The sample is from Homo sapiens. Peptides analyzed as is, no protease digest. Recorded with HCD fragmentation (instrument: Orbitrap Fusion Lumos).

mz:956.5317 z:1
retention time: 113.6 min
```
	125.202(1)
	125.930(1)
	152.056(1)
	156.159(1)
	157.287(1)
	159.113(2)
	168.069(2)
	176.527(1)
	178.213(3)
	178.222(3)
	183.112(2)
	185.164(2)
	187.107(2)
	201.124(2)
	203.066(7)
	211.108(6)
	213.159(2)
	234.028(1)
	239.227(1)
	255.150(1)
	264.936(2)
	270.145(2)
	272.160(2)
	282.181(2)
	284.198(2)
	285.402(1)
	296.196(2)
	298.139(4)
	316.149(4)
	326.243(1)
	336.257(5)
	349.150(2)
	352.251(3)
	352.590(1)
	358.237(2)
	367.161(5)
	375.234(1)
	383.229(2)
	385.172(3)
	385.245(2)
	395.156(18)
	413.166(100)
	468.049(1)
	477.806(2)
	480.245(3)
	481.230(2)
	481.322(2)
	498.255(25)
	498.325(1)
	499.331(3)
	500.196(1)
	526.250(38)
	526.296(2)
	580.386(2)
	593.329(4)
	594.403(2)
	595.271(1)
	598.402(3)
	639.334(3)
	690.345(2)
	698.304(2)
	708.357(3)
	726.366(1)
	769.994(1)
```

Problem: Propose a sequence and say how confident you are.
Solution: [-17.0265]-QVSDLISVL
Conf.: 99%
Competing matches: none close

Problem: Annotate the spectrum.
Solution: int. VS-CO (159.11); a2 (183.11); int. VS (187.11); int. IS (201.12); int. SD (203.07); b2 (211.11); y2-H2O (213.16); a3 (270.15); b3 (298.14); int. SDL (316.15); a4 (385.17); b4-H2O (395.16); b4 (413.17); a5 (498.26); b5 (526.25); b6 (639.33); b7-H2O (708.36); b7 (726.37)

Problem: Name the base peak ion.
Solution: Ion: b4. m/z: 413.166. Corresponds to the first 4 residues (QVSD), charge 1+.